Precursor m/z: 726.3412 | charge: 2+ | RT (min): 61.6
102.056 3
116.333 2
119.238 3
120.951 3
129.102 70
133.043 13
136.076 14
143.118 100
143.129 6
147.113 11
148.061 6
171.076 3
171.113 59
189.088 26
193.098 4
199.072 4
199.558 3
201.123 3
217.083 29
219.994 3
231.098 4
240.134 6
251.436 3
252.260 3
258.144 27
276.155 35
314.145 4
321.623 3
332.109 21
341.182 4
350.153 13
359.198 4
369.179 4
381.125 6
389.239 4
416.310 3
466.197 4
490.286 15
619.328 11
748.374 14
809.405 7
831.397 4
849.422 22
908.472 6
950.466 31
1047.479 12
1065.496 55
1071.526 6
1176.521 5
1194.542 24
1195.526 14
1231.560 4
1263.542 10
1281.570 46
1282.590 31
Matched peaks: imm(E) 102.056 | a2 143.118 | y1 148.061 | b2 171.113 | internal SE-CO 189.088 | internal SE-H2O 199.072 | internal LS 201.123 | internal SE 217.083 | internal TE 231.098 | b3-H2O 240.134 | b3 258.144 | y2 276.155 | internal SED 332.109 | b4-H2O 369.179 | y3 389.239 | y4 490.286 | y5 619.328 | y6 748.374 | y7 849.422 | y8 950.466 | y9-H2O 1047.479 | y9 1065.496 | b11 1176.521 | y10 1194.542 | y11 1281.570
Shortlist:
- GLSEDTTEETLKE (99%)
Mods: none
Chemical formula: C59H98N14O28
Monoisotopic mass: 1450.6675 Da
Backbone bonds with an ion: 11 of 12
Protein match: Nucleolin (NCL, P19338)
Location: 578-590
Species: Homo sapiens
Precursor neutral mass: 1450.668 Da
Order taken from the database: G1-L2

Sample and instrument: This sample is of Homo sapiens origin. Sample details: material: cell line. Acquired with HCD fragmentation.